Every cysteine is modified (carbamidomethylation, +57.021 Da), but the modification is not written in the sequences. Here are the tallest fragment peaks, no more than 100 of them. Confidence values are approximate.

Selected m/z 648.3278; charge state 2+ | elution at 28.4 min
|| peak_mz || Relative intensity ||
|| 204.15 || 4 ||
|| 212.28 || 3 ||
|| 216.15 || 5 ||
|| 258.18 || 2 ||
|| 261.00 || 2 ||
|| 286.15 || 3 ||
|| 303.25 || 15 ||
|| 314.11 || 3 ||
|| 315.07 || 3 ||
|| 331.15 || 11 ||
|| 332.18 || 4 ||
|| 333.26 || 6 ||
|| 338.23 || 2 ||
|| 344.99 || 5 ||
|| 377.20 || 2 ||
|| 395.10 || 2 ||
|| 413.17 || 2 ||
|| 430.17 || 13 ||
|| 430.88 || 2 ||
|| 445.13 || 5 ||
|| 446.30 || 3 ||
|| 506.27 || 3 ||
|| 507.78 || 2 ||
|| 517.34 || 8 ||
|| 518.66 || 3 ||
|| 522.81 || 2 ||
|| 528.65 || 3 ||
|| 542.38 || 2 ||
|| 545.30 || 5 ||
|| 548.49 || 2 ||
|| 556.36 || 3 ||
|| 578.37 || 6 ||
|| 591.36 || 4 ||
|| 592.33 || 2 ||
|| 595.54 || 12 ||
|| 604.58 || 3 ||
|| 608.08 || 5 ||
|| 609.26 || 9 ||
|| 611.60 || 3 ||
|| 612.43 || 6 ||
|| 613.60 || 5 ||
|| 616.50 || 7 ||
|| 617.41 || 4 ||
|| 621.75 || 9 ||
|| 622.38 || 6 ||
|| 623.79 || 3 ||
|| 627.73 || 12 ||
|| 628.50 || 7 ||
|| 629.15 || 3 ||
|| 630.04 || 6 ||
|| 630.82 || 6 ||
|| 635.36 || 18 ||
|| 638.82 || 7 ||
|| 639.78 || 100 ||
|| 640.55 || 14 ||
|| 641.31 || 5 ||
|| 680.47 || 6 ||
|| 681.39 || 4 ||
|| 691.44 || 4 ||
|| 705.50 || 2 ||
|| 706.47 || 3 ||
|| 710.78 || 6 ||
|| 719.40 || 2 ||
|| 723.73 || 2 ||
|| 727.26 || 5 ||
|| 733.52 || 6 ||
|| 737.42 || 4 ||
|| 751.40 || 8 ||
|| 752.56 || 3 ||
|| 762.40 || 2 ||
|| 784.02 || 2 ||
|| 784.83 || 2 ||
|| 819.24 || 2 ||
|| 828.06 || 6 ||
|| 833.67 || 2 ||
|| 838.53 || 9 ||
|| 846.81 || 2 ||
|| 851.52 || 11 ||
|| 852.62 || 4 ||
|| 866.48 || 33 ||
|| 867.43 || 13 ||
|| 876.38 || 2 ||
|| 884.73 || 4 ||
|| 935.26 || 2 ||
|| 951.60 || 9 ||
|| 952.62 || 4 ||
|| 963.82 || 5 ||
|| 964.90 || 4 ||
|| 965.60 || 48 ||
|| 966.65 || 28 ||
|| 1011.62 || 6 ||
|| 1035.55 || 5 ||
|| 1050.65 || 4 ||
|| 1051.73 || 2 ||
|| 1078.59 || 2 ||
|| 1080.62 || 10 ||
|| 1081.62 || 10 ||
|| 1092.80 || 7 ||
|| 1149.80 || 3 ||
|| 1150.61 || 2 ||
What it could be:
1. SQELTQYLEGK [0.99]
Modifications: none
Elemental formula: C56H90N14O21
Precursor mass error: +0.4 ppm
Explained intensity: 27%
Identified fragments:
639.78	p-H2O++
430.17	a4
1080.62	y9
609.26	y5
951.60	y8
838.53	y7
333.26	y3
216.15	b2
952.62	y8 M+1
737.42	y6
204.15	y2
591.36	y5-H2O
446.30	y4
542.38	b5-NH3
719.40	y6-H2O

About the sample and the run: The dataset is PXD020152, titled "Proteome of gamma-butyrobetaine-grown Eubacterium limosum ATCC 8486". The analysed material came from Eubacterium limosum. Proteome of Eubacterium limosum grown on gamma-butyrobetaine to identify enzymes for its demethylation. Four biological replicate cultures were analyzed; comparison to lactate-grown cells comes from earlier datasets. Experimental condition: strain: ATCC 8486; genome: CP019962.1; material: cells; treatment: gamma-butyrobetaine as growth substrate; dose: 50 mM; medium: defined anaerobic low salt medium. The digestion used trypsin. Spectrometer: Orbitrap Fusion. Fragment tolerance: 0.5 m/z.